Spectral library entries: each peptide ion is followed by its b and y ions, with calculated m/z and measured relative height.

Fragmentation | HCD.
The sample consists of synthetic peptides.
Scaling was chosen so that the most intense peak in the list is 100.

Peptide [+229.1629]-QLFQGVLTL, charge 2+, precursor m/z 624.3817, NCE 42
132.102, 8.0 = y(1)
233.150, 29.0 = y(2)
358.229, 39.0 = b(1)
471.313, 66.0 = b(2)
618.381, 45.0 = b(3)
746.440, 33.0 = b(4)
803.461, 100.0 = b(5)
902.530, 23.0 = b(6)
1015.614, 2.0 = b(7)

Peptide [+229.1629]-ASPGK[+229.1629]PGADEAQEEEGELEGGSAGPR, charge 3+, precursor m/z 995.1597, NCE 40
175.119, 12.0 = y(1)
244.135, 1.0 = y(5)++
272.172, 13.0 = y(2)
301.207, 76.0 = b(1)
329.193, 18.0 = y(3)
388.239, 79.0 = b(2)
400.230, 15.0 = y(4)
450.289, 49.0 = b(5)++
485.292, 1.0 = b(3)
487.262, 10.0 = y(5)
498.816, 1.0 = b(6)++
527.326, 11.0 = b(7)++
542.314, 15.0 = b(4)
544.284, 12.0 = y(6)
562.845, 12.0 = b(8)++
601.305, 85.0 = y(7)
620.359, 100.0 = b(9)++
684.880, 45.0 = b(10)++
720.398, 22.0 = b(11)++
730.348, 26.0 = y(8)
784.428, 29.0 = b(12)++
843.432, 38.0 = y(9)
848.949, 18.0 = b(13)++
899.571, 16.0 = b(5)
913.470, 13.0 = b(14)++
972.474, 9.0 = y(10)
977.992, 7.0 = b(15)++
1006.502, 8.0 = b(16)++
1029.496, 56.0 = y(11)
1053.646, 1.0 = b(7)
1071.024, 8.0 = b(17)++
1158.539, 28.0 = y(12)
1221.583, 1.0 = y(22)++
1239.710, 5.0 = b(9)
1287.581, 23.0 = y(13)
1298.620, 6.0 = y(24)++
1368.752, 2.0 = b(10)
1416.624, 15.0 = y(14)
1544.682, 6.0 = y(15)
1615.719, 9.0 = y(16)
1744.762, 9.0 = y(17)
1859.789, 2.0 = y(18)

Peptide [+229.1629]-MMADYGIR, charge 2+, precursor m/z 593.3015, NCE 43
175.119, 65.0 = y(1)
288.203, 4.0 = y(2)
345.224, 6.0 = y(3)
361.211, 30.0 = b(1)
492.251, 26.0 = b(2)
508.288, 100.0 = y(4)
563.288, 14.0 = b(3)
623.315, 4.0 = y(5)
678.315, 82.0 = b(4)
694.352, 4.0 = y(6)
825.392, 7.0 = y(7)
841.379, 11.0 = b(5)
898.400, 19.0 = b(6)

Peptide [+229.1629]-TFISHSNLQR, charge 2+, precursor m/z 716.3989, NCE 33
175.119, 64.0 = y(1)
303.178, 13.0 = y(2)
331.218, 66.0 = b(1)
451.750, 19.0 = b(6)++
478.286, 59.0 = b(2)
508.772, 49.0 = b(7)++
530.305, 13.0 = y(4)
565.314, 33.0 = b(8)++
591.370, 59.0 = b(3)
617.337, 21.0 = y(5)
629.343, 27.0 = b(9)++
678.402, 31.0 = b(4)
754.395, 29.0 = y(6)
815.461, 28.0 = b(5)
841.427, 100.0 = y(7)
902.493, 11.0 = b(6)
954.512, 37.0 = y(8)
1016.536, 9.0 = b(7)
1101.580, 66.0 = y(9)
1129.620, 13.0 = b(8)
1257.679, 30.0 = b(9)

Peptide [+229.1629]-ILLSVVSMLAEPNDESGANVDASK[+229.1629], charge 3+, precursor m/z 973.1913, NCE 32
343.254, 16.5 = b(1)
376.276, 54.1 = y(1)
456.338, 9.4 = b(2)
463.308, 50.6 = y(2)
534.345, 69.4 = y(3)
569.422, 23.5 = b(3)
649.372, 100.0 = y(4)
656.454, 34.1 = b(4)
748.440, 37.6 = y(5)
755.523, 69.4 = b(5)
766.873, 71.8 = y(13)++
854.591, 72.9 = b(6)
862.483, 57.7 = y(6)
933.520, 21.2 = y(7)
941.623, 70.6 = b(7)
990.542, 43.5 = y(8)
1072.664, 32.9 = b(8)
1077.574, 48.2 = y(9)
1185.748, 43.5 = b(9)
1206.616, 12.9 = y(10)
1256.785, 40.0 = b(10)
1321.643, 11.8 = y(11)
1385.828, 63.5 = b(11)
1435.686, 7.1 = y(12)
1532.739, 89.4 = y(13)
1732.819, 5.9 = y(15)

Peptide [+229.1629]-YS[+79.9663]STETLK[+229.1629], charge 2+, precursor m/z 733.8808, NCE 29
376.276, 100.0 = y(1)
393.234, 54.0 = b(1)
489.360, 28.0 = y(2)
560.232, 26.0 = b(2)
590.407, 44.0 = y(3)
719.450, 21.0 = y(4)
820.498, 21.0 = y(5)
877.354, 11.0 = b(5)
907.530, 74.0 = y(6)
1074.528, 7.0 = y(7)
1091.486, 5.0 = b(7)

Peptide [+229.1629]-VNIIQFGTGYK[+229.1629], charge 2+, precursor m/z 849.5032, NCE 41
329.239, 40.0 = b(1)
376.276, 69.0 = y(1)
443.282, 100.0 = b(2)
539.339, 13.0 = y(2)
556.366, 56.0 = b(3)
596.361, 22.0 = y(3)
669.450, 32.0 = b(4)
697.408, 12.0 = y(4)
754.430, 24.0 = y(5)
797.508, 23.0 = b(5)
901.498, 19.0 = y(6)
944.577, 3.0 = b(6)
1001.598, 4.0 = b(7)
1029.557, 11.0 = y(7)
1102.646, 2.0 = b(8)
1142.641, 8.0 = y(8)
1159.667, 1.0 = b(9)
1255.725, 1.0 = y(9)
1369.768, 3.0 = y(10)

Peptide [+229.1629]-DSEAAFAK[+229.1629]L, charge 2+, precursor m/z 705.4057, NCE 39
345.197, 73.0 = b(1)
432.229, 27.0 = b(2)
489.360, 40.0 = y(2)
560.397, 36.0 = y(3)
561.272, 81.0 = b(3)
632.309, 80.0 = b(4)
639.858, 21.0 = b(8)++
703.346, 100.0 = b(5)
707.465, 30.0 = y(4)
778.502, 20.0 = y(5)
849.540, 16.0 = y(6)
850.414, 54.0 = b(6)
921.452, 37.0 = b(7)
978.582, 6.0 = y(7)
1065.614, 17.0 = y(8)